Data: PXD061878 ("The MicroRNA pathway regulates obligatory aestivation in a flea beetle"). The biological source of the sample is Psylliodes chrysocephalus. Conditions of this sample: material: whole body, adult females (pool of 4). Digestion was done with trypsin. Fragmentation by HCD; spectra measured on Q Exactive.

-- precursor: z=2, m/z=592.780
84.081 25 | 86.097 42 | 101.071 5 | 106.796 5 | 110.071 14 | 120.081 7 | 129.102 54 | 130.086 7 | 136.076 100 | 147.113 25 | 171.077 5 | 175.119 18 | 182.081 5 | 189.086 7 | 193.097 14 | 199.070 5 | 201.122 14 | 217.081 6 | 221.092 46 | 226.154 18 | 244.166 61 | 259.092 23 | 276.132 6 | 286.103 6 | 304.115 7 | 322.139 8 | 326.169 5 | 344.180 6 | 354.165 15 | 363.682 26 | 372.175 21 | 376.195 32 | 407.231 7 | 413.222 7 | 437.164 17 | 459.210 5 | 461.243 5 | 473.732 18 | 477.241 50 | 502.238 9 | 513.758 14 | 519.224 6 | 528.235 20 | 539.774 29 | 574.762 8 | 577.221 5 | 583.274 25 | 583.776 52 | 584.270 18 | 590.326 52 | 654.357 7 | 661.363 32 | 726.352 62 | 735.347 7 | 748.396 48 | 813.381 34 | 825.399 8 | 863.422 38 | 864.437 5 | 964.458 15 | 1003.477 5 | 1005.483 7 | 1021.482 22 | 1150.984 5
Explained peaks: 86.097 L/I immonium; 136.076 Y immonium; 175.119 y1; 189.086 int(TD-CO); 193.097 a2; 199.070 int(TD-H2O); 217.081 int(TD); 221.092 b2; 286.103 int(TDS-H2O); 304.115 int(TDS); 322.139 b3; 376.195 y4; 437.164 b4; 473.732 y10-H2O++; 477.241 y5; 577.221 b6-H2O; 583.776 precursor-H2O++; 584.270 precursor-NH3++; 590.326 y6; 661.363 y7; 748.396 y8; 863.422 y9; 1003.477 y11-H2O; 1021.482 y11
Putative peptide: YGTDSALTGGSR
Estimated confidence: 0.99
Mods: none
Backbone bonds with an ion: 9 of 11
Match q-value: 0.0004
Source protein: Obscurin (PSYICH_LOCUS8494, A0A9P0GFX6)
Residues: 509-520